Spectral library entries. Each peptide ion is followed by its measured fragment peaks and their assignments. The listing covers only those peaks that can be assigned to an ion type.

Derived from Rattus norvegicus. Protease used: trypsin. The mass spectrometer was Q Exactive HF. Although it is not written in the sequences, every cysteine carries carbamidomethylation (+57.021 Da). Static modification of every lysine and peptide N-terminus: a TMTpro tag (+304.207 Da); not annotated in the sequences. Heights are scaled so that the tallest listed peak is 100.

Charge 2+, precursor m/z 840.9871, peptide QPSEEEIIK
305.214, 14 whole tag
405.278, 22 a1
433.273, 100 b1
443.177, 4 internal PSEE
451.320, 43 y1
564.404, 30 y2
572.220, 13 internal PSEEE
617.358, 5 b3
677.488, 17 y3
685.304, 13 internal PSEEEI
746.401, 10 b4
806.530, 13 y4
831.981, 6 precursor-H2O^2
875.443, 12 b5
935.573, 12 y5
976.491, 5 a6
1004.485, 31 b6
1064.617, 7 y6
1117.569, 31 b7
1151.647, 5 y7
1230.655, 24 b8
1248.701, 94 y8
Certainty: secure

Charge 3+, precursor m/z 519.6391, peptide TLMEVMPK
261.090, 3 internal ME
305.215, 4 whole tag
406.262, 9 b1
451.320, 26 y1
491.351, 2 a2
501.336, 2 b2-H2O
548.373, 100 y2
622.392, 2 a3
650.387, 29 b3
679.413, 5 y3
751.434, 10 a4
779.429, 93 b4
850.503, 5 a5
878.497, 24 b5
1009.537, 1 b6
Certainty: secure

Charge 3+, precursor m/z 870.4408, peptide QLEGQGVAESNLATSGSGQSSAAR
175.119, 7 y1
186.087, 5 internal GQ
201.087, 9 internal AE
202.082, 5 internal SN
228.134, 4 internal NL
404.225, 4 y4
433.273, 12 b1
491.257, 7 y5
546.357, 14 b2
675.399, 32 b3
676.337, 13 y7
732.421, 13 b4
763.369, 12 y8
820.390, 38 y9
832.484, 4 a5
860.479, 33 b5
900.475, 4 b6-NH3
907.422, 41 y10
917.500, 100 b6
988.574, 13 a7
990.459, 4 y11-H2O
999.543, 4 b7-NH3
1008.470, 63 y11
1016.569, 69 b7
1061.495, 12 y12-H2O
1079.507, 67 y12
1087.606, 33 b8
1192.590, 14 y13
1216.649, 16 b9
1303.681, 6 b10
1306.635, 9 y14
1393.667, 11 y15
1417.723, 8 b11
1512.793, 5 b12-H2O
1522.708, 6 y16
1530.807, 31 b12
1593.746, 7 y17
Certainty: secure

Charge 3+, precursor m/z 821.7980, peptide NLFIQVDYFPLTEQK
120.081, 27 immonium F
136.076, 29 immonium Y
183.149, 14 internal PL-CO
211.144, 9 internal PL
242.150, 9 internal IQ
294.182, 5 internal PLT-H2O
305.214, 3 whole tag
312.192, 6 internal PLT
343.161, 12 internal QVD
419.257, 8 b1
451.320, 24 y1
456.245, 4 internal IQVD
504.346, 3 a2
532.341, 29 b2
561.369, 4 y2-H2O
562.351, 7 y2-NH3
579.378, 25 y2
651.414, 7 a3
679.409, 100 b3
690.411, 4 y3-H2O
708.421, 21 y3
764.499, 5 a4
792.493, 84 b4
809.468, 35 y4
892.556, 3 a5
920.551, 54 b5
1134.648, 52 b7
1166.673, 10 y7
1269.716, 5 a8
1297.711, 16 b8
1416.784, 4 a9
1444.777, 9 b9
Certainty: secure

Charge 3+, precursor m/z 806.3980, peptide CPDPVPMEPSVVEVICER
167.081, 5 internal PS-H2O
175.119, 7 y1
185.092, 6 internal PS
201.106, 22 internal PM-CO
213.087, 10 internal PD
229.100, 23 internal PM
266.150, 4 internal PSV-H2O
284.161, 4 internal PSV
305.214, 4 whole tag
358.143, 26 internal PME
437.250, 4 a1
464.192, 5 y3
465.245, 45 b1
512.272, 4 internal PSVVE
577.276, 8 y4
676.349, 10 y5
677.325, 79 b3
774.378, 21 b4
845.450, 21 a5
873.446, 53 b5
904.455, 28 y7
1003.524, 10 y8
1090.557, 14 y9
1187.608, 100 y10
1230.583, 4 b8
1298.640, 4 y11-H2O
1316.652, 16 y11
1447.693, 8 y12
1544.745, 50 y13
Certainty: secure